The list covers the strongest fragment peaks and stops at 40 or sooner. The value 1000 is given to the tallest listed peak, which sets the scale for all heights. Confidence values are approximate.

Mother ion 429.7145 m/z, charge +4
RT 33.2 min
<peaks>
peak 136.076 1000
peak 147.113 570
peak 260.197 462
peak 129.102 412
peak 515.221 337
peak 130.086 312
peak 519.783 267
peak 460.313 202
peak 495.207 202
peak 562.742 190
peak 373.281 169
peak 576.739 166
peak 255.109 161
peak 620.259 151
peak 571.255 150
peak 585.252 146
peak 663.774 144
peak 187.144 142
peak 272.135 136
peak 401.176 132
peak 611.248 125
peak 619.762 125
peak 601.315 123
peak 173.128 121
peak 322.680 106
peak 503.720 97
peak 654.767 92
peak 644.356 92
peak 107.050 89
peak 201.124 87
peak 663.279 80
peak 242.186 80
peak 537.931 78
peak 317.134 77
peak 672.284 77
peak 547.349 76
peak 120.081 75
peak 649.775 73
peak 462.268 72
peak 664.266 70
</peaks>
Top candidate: DRENYDRGYSSLLK
Match probability: 0.99
Modified residues: none; Chemical formula: C73H114N22O26; Cleavages seen: 11 of 13; Protein: Probable ATP-dependent RNA helicase DDX5 (DDX5, P17844); Organism: Homo sapiens; Precursor neutral mass: 1714.829 Da; Residues whose order the peaks leave open: D1-R2, R7-G8
Peaks accounted for: 147.113 y1 +K, 260.197 y2 +L, 373.281 y3 +L, 187.144 y3^2, 460.313 y4 +S, 547.349 y5 +S, 462.268 y8^2 +RGY, 519.783 y9^2 +D, 601.315 y10^2 +Y, 272.135 b2 +DR, 401.176 b3 +E, 515.221 b4 +N, 503.720 b8^2, 585.252 b9^2 +Y, 672.284 b11^2 +SS, 129.102 y1-H2O, 130.086 y1-NH3, 242.186 y2-H2O, 255.109 b2-NH3, 495.207 b8-NH3^2, 576.739 b9-NH3^2, 619.762 b10-H2O^2, 620.259 b10-NH3^2, 663.279 b11-H2O^2, 663.774 b11-NH3^2, 173.128 int SL-CO, 201.124 int SL, 136.076 Imm-Y

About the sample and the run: Biological source: Homo sapiens. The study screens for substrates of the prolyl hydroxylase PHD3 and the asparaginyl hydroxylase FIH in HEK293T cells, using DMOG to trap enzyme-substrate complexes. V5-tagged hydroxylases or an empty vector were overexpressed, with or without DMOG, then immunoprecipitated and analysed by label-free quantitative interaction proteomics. Sample conditions: strain: HEK293T; medium: DMEM with 10% fetal calf serum and 2 mM glutamine; method: Q Exactive, HCD, label-free. Digestion protease: trypsin. Fragment ions were generated by HCD.